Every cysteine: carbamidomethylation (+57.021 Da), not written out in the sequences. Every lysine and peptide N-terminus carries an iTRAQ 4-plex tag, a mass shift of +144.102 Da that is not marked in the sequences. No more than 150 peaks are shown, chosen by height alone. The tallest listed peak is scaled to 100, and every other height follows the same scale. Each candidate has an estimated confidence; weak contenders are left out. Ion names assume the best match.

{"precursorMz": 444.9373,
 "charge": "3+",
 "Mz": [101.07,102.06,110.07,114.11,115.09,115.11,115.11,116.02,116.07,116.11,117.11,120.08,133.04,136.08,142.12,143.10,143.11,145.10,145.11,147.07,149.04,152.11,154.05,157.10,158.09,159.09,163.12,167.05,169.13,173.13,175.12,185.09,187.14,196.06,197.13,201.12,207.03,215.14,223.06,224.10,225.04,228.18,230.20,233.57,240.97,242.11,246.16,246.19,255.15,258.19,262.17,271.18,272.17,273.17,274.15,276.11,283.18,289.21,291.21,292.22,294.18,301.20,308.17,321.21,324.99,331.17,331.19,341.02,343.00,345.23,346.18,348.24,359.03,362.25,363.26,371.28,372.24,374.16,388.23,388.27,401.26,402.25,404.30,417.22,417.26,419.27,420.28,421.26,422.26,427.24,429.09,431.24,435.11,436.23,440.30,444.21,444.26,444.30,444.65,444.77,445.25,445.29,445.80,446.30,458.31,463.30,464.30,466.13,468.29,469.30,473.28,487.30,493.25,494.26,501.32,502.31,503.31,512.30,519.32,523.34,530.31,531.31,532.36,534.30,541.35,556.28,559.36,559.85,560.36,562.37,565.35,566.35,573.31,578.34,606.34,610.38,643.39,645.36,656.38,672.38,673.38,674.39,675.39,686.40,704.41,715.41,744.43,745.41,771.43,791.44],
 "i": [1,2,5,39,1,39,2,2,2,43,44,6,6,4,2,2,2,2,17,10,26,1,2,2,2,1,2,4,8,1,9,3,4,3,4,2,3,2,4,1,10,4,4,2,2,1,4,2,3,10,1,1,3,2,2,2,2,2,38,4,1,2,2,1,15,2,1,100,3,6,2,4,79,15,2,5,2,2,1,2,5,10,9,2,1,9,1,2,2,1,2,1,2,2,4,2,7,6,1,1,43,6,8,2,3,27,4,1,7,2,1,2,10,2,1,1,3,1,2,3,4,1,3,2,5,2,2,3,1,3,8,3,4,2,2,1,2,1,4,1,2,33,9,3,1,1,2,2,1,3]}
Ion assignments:
reporter ion: 114.11
reporter ion: 115.11
reporter ion: 115.11
reporter ion: 116.11
reporter ion: 117.11
cleaved tag: 145.11
a1+: 230.20
b1+: 258.19
y1+: 291.21
y1+ iso1: 292.22
y5-H2O++: 321.21
y2-NH3+: 345.23
y2+: 362.25
y2+ iso1: 363.26
b2+: 371.28
b3-H2O+: 440.30
y3-H2O+: 445.29
b3+: 458.31
y3+: 463.30
y3+ iso1: 464.30
b4-H2O+: 541.35
b4+: 559.36
b4+ iso1: 560.36
y4+: 562.37
b5-H2O+: 656.38
b5+: 674.39
b5+ iso1: 675.39
b6+: 771.43
Possible peptides: {"LLSTDPVTAK": 0.99}
Modified residues: only the fixed ones | Molecular formula: C54[13C]6H105N13[15N]2O18 | Monoisotopic mass: 1331.7904 Da | Share of listed intensity explained: 38% | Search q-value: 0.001 | From protein: AP-2 complex subunit beta (Ap2b1, Q9DBG3) | Species: Mus musculus

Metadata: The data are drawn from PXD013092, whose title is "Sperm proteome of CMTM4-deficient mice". The biological source of the sample is Mus musculus. Experimental condition: material: sperm; itraq mix: Cmtm4 knockout and wild type. Proteolysis was carried out with trypsin. MS instrument: Q Exactive.